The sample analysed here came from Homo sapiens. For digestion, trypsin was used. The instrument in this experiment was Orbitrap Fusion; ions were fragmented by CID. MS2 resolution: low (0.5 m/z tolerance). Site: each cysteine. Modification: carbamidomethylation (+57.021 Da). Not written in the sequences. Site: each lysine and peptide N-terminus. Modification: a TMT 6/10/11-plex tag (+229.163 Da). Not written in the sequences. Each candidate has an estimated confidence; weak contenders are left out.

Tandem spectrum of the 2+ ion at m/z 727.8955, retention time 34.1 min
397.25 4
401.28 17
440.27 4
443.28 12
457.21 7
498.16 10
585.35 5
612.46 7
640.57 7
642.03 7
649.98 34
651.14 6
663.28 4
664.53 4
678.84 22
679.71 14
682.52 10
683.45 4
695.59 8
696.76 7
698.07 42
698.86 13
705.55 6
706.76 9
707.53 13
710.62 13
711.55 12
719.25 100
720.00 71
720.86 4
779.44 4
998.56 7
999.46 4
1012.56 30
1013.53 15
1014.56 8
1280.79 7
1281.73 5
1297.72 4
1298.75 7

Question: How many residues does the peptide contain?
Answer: 11 amino acid residues.

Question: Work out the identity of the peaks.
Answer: {"y4": 457.21, "y5": 585.35, "y9": 1012.56, "b2": 443.28, "b5": 710.62, "b7": 998.56, "b10": 1280.79, "y4-NH3": 440.27, "a5": 682.52, "prec-H2O²⁺": 719.25, "b7 isotope": 999.46, "y9 isotope": 1013.53, "b10 isotope": 1281.73}

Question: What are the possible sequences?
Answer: GRPAVCQPQGR
Confidence: 0.99
Also possible: n/a